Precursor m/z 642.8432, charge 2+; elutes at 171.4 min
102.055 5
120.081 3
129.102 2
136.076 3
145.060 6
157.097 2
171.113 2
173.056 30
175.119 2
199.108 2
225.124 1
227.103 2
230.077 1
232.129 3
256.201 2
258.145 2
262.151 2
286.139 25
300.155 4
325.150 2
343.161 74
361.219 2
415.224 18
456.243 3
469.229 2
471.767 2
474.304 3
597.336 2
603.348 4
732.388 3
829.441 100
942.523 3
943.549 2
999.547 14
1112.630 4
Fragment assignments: [(829.441, "y_7"), (343.161, "b_3"), (173.056, "b_1"), (286.139, "b_2"), (415.224, "y_7^2+"), (999.547, "y_9"), (145.060, "a_1"), (102.055, "immonium E"), (1112.630, "y_10"), (603.348, "y_5"), (942.523, "y_8"), (456.243, "b_4"), (474.304, "y_4"), (732.388, "y_6"), (258.145, "a_2"), (171.113, "int(LG)"), (175.119, "y_1"), (262.151, "y_2"), (325.150, "b_3-18"), (471.767, "y_8^2+"), (227.103, "int(PE)"), (199.108, "int(PE-28)"), (361.219, "y_3"), (469.229, "int(LPEE)")]
Ranked matches:
1. (carb)-ELGLPEELVSR, high, 99%
Modifications: carbamylation on the N-terminus | Elemental formula: C55H93N15O20 | Calculated mass: 1283.6721 Da | Error: -0.2 ppm | Backbone bonds with an ion: 10 of 10 | Neutral mass: 1283.672 Da | Order taken from the database: none

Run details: Sample: Homo sapiens. Recorded for this sample: material: cells; strain: 143B.TK- and its rho0 derivative (mixed); method: SILAC labelling, Q Exactive; silac mix: rho0 cells versus parental 143B.TK- cells. Protease for the digest: trypsin. Fragmentation technique: HCD.